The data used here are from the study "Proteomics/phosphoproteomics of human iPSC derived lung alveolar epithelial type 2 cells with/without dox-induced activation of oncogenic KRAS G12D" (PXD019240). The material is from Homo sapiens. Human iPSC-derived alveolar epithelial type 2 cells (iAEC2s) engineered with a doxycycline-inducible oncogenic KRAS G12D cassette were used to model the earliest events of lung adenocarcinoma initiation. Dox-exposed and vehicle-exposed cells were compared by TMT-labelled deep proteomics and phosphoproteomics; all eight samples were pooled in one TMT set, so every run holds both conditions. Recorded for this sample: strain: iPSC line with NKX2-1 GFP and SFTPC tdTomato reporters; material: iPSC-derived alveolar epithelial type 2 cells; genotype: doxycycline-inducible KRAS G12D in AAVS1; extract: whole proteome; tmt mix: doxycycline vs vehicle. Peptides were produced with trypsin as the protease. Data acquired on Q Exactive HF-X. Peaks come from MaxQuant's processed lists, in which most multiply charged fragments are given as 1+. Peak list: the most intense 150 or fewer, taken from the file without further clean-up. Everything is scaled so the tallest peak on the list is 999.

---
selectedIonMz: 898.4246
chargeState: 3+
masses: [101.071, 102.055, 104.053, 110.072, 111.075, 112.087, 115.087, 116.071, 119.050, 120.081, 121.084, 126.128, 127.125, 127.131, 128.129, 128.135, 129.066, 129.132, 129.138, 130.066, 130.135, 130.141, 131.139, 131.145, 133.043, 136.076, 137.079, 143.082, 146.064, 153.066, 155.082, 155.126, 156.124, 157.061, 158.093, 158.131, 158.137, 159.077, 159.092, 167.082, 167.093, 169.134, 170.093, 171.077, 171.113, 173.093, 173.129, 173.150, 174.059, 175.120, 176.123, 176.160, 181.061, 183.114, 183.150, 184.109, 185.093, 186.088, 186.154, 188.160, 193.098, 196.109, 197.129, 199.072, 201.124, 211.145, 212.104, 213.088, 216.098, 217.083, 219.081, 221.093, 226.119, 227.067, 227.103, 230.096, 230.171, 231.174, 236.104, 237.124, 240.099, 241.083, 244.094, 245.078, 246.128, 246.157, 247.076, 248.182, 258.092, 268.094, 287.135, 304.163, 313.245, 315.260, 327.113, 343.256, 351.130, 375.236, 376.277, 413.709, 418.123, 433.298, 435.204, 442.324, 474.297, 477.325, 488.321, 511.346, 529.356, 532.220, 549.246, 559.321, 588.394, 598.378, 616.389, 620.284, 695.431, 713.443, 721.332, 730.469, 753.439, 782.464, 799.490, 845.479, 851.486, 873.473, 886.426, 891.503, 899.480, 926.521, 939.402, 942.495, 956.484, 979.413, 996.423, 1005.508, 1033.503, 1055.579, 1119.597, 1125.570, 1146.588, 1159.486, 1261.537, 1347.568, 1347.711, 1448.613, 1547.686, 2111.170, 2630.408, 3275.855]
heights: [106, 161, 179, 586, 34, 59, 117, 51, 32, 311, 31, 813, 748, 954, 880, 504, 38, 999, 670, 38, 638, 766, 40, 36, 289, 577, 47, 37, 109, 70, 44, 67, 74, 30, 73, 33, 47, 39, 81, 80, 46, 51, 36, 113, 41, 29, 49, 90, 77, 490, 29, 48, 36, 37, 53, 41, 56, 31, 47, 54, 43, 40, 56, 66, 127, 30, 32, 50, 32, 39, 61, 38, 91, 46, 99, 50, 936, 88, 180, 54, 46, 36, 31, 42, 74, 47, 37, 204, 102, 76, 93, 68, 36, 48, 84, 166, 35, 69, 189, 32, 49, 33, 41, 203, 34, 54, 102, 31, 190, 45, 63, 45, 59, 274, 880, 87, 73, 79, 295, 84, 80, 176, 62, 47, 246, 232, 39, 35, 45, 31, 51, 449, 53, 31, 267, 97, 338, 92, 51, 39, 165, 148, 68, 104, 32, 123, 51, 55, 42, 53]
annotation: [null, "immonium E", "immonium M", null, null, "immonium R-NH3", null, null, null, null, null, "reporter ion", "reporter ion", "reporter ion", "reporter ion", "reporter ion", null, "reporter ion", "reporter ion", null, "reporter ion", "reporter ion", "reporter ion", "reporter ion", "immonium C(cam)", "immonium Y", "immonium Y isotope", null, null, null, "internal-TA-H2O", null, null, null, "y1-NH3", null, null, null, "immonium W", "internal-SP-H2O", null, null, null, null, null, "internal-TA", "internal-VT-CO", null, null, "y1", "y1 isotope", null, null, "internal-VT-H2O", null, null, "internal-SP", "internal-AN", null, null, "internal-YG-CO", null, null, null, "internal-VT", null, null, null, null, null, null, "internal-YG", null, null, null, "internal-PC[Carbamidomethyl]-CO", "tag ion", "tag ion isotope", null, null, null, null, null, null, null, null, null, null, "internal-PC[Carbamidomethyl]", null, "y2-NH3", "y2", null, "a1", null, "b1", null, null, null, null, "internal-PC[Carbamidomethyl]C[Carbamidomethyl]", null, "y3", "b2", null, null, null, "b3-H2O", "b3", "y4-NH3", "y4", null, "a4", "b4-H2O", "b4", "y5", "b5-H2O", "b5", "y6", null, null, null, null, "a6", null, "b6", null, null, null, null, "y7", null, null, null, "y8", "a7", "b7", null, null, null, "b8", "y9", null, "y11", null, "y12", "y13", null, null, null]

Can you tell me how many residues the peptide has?
Residue count: 21.

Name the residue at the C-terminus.
That is arginine (R).

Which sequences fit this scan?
{"[TMT6plex]-LVSSPC[Carbamidomethyl]C[Carbamidomethyl]IVTSTYGW[Dioxidation]TANMER": "probable, 90%"}

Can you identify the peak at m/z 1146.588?
m/z 1146.588 corresponds to b8, i.e. the first 8 residues (LVSSPCCI), charge 1+.

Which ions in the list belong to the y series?
y1, y2, y3, y4, y5, y6, y7, y8, y9, y11, y12 and y13.

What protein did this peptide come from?
Heat shock protein HSP 90-beta (HSP90AB1, P08238), residues 584 to 604.

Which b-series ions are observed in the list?
b1, b2, b3, b4, b5, b6, b7 and b8.